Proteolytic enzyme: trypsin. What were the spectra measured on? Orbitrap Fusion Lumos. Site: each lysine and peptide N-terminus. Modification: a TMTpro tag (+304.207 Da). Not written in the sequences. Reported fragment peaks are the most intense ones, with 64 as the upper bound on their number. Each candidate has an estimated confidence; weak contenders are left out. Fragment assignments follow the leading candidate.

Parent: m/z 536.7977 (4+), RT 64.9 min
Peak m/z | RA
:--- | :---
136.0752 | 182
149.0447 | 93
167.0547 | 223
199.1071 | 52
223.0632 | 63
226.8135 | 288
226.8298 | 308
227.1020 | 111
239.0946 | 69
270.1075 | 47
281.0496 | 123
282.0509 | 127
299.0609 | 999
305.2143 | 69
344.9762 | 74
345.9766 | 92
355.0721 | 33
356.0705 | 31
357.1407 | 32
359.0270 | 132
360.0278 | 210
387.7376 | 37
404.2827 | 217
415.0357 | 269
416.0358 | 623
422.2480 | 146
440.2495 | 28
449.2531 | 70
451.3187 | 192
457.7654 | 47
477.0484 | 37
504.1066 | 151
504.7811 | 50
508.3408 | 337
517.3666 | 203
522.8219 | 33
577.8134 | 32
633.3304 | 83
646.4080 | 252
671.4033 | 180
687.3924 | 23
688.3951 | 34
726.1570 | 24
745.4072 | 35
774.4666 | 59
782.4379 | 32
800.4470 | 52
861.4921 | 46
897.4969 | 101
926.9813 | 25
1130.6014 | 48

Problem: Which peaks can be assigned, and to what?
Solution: 136.0752 Y immonium; 305.2143 tag ion; 404.2827 b(1); 440.2495 y(5)-H2O 2+; 449.2531 y(5) 2+; 451.3187 y(1); 508.3408 y(2); 517.3666 b(2); 646.4080 b(3); 671.4033 y(3); 774.4666 b(4); 782.4379 y(4)-H2O; 800.4470 y(4); 861.4921 b(5); 897.4969 y(5); 1130.6014 b(8)-H2O

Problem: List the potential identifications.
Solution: VLEQSAESVPEYGK [very strong]

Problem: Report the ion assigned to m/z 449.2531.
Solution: m/z 449.2531 is identified as y(5) 2+, representing the last 5 residues (PEYGK), charge 2+.

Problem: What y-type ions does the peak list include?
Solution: y1, y2, y3, y4 and y5.

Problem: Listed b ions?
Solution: b1, b2, b3, b4 and b5.

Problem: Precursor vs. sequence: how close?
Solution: By calculation the m/z is 536.7987, which means an error of -1.9 ppm.